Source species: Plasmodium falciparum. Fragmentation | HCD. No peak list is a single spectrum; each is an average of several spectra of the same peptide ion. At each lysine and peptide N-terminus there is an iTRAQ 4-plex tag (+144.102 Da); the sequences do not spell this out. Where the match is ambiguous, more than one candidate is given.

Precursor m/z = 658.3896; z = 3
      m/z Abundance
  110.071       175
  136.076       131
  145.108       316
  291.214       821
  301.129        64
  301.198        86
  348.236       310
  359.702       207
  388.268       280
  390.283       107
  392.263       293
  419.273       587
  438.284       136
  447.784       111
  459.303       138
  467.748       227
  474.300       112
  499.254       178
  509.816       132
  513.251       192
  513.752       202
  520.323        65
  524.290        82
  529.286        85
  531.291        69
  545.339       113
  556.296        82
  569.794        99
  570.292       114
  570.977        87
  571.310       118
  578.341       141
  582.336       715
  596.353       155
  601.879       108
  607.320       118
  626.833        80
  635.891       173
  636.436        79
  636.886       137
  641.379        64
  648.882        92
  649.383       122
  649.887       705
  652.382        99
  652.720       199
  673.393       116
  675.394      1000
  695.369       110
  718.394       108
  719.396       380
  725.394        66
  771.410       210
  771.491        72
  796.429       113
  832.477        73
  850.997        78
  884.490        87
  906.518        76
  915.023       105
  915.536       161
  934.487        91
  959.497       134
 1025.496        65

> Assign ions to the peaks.
291.214 = y1+, 392.263 = y2+, 578.341 = y3+, 675.394 = y4+, 474.300 = y5++, 509.816 = y6++, 545.339 = y7++, 601.879 = y8++, 850.997 = y12++, 529.286 = b3+, 771.410 = b5+, 884.490 = b6+, 649.887 = b9++, 641.379 = b9-NH3++, 652.382 = prec-H2O+++, 652.720 = prec-NH3+++, 499.254 = internal-QQEI, 145.108 = cleaved tag

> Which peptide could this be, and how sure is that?
QQQEILAAKPWTK
Est. probability: 0.99

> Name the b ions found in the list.
b3, b5, b6 and b9.

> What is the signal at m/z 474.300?
m/z 474.300 is due to y5++, that is, the last 5 residues (KPWTK), charge 2+.